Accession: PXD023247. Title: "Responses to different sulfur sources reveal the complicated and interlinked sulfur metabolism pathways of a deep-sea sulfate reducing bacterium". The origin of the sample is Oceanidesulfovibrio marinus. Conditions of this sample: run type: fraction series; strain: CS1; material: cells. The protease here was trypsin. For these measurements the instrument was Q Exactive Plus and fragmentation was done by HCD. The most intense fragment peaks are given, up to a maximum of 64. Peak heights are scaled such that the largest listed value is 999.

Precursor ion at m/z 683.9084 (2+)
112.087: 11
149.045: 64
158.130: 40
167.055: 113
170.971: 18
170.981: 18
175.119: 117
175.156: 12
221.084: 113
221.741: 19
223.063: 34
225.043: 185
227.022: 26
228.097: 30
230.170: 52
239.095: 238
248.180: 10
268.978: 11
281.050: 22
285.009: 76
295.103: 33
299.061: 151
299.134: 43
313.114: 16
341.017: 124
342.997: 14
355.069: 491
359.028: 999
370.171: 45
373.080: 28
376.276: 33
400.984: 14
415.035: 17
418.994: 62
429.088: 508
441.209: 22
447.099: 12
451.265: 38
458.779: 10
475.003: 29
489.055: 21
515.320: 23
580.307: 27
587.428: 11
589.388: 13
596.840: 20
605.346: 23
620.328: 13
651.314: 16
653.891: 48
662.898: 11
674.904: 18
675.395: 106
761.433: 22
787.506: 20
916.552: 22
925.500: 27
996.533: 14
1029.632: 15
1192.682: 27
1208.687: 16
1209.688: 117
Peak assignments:
175.12  y1
675.40  prec-NH3²⁺
230.17  whole tag
451.27  y3
580.31  y4
515.32  b5²⁺
916.55  b4
787.51  b3
674.90  prec-H2O²⁺
1029.63  b5
112.09  imm. R-NH3
587.43  b1
458.78  b4²⁺
Putative IDs:
1. (+229.16)-K(+229.16)AEEIYR [90%]
Chemical formula: C56[13C]8H105N13[15N]2O17; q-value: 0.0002